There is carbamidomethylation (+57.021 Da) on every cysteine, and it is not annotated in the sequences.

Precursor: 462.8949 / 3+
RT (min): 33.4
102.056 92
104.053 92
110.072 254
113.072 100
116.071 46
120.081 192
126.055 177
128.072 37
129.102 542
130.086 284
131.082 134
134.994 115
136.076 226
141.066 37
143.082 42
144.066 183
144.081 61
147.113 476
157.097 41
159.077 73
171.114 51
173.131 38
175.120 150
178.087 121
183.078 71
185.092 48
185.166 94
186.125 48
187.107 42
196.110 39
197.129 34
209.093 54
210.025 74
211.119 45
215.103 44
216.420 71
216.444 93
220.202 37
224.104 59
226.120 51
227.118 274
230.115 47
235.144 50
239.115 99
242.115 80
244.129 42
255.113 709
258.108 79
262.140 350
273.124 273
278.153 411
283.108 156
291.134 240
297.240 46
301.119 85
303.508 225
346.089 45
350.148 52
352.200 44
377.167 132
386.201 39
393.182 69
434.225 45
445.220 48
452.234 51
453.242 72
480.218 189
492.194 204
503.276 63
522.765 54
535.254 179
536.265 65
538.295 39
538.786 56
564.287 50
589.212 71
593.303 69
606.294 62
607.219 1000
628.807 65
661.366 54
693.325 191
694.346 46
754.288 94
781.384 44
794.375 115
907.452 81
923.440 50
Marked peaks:
ion	m/z
y1 +K	147.113
y2 +M	278.153
y3 +D	393.182
y5 +AA	535.254
y6 +A	606.294
y7 +S	693.325
y8 +T	794.375
y9 +L	907.452
y10 2+ +H	522.765
b2 +(ac)-AQ	242.115
b4 +TH	480.218
b5 +L	593.303
b6 +T	694.346
b7 +S	781.384
b9 +AA	923.440
y1-H2O	129.102
y1-NH3	130.086
y9-H2O 2+	445.220
y11-H2O 2+	564.287
y12-NH3 2+	628.807
b2-H2O	224.104
internal SAA	230.115
internal AAD	258.108
internal THL	352.200
internal THLT	453.242
immonium M	104.053
immonium H	110.072
First choice: (ac)-AQTHLTSAAADMK - 0.85 or anything else - 0.15
Molecular formula: C57H95N17O21S
Error: +1.4 ppm
Bond coverage: 11 of 12
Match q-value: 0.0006
Precursor neutral mass: 1385.663 Da

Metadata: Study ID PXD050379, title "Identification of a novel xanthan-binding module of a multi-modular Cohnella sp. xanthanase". This sample is of Cohnella sp. origin. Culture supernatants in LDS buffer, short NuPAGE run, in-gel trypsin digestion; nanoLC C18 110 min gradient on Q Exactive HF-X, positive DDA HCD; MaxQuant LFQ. Sample details: strain: 56 VKM B-36720; genome: JAZDQE000000000; material: culture supernatant (secretome); extract: in-gel tryptic digest. Protease for the digest: trypsin. Dissociation method: HCD.